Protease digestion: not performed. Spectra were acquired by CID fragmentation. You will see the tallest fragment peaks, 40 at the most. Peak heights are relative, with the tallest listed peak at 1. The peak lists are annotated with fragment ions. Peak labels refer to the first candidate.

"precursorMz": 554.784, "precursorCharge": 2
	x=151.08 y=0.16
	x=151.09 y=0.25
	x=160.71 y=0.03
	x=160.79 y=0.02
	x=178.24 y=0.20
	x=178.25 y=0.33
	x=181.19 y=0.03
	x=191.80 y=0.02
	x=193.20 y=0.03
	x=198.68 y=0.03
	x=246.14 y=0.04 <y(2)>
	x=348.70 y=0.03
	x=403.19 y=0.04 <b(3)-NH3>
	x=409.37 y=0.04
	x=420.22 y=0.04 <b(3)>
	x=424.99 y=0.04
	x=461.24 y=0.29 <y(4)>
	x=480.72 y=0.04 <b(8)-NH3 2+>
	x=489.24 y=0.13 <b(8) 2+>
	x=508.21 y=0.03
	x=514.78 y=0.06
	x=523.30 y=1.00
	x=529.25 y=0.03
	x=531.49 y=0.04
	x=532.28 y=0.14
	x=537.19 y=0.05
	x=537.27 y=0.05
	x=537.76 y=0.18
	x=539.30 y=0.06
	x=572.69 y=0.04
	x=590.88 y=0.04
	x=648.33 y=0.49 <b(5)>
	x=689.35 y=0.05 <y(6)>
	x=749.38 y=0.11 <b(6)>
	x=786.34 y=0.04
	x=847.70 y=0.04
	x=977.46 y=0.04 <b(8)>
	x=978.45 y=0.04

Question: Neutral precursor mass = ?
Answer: It comes to 1107.553 Da, via (m/z − 1.00728) × 2.

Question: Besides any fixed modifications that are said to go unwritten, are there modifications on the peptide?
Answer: No, there is none to report.

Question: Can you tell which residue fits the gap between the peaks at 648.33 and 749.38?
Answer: Between the peaks lies a gap of 101.05, matching threonine (T), for which the residue mass is 101.05.

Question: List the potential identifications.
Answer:
* KYQEVTNNL (0.99)

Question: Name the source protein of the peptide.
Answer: Caprin-1 (CAPRIN1, Q14444), residues 98 to 106.

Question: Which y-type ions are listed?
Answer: y2, y4 and y6.

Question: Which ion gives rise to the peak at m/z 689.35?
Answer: What appears at m/z 689.35 is y(6), namely the last 6 residues (EVTNNL), charge 1+.